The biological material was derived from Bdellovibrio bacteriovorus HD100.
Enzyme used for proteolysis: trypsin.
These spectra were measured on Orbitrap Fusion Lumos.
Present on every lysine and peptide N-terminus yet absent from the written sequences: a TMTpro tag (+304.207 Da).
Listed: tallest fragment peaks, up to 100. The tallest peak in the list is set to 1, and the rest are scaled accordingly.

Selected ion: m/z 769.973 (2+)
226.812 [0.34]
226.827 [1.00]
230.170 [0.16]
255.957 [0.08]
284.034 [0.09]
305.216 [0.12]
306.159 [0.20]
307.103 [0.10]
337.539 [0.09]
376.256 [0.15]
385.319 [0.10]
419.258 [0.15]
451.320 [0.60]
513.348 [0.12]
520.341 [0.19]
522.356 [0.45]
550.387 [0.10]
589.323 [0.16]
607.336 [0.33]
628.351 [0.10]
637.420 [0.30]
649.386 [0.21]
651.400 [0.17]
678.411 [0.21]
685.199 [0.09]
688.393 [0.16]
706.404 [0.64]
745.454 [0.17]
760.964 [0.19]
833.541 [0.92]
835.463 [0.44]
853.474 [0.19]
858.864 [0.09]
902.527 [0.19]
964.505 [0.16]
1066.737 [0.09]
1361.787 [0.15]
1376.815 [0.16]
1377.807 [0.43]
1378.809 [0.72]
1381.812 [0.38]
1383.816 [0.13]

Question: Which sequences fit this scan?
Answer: NSTVPVSVK
Probability: 99%

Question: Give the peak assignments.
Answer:
451.32 → y1+
550.39 → y2+
637.42 → y3+
833.54 → y5+
419.26 → b1+
607.34 → b3+
706.40 → b4+
902.53 → b6+
589.32 → b3-H2O+
688.39 → b4-H2O+
678.41 → a4+
760.96 → p-H2O++
305.22 → intact tag

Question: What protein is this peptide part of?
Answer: tRNA-dihydrouridine synthase (nifR, Q6MNE9), residues 141 to 149.

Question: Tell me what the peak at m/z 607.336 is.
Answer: You are looking at b3+ at m/z 607.336, which corresponds to the first 3 residues (NST), charge 1+.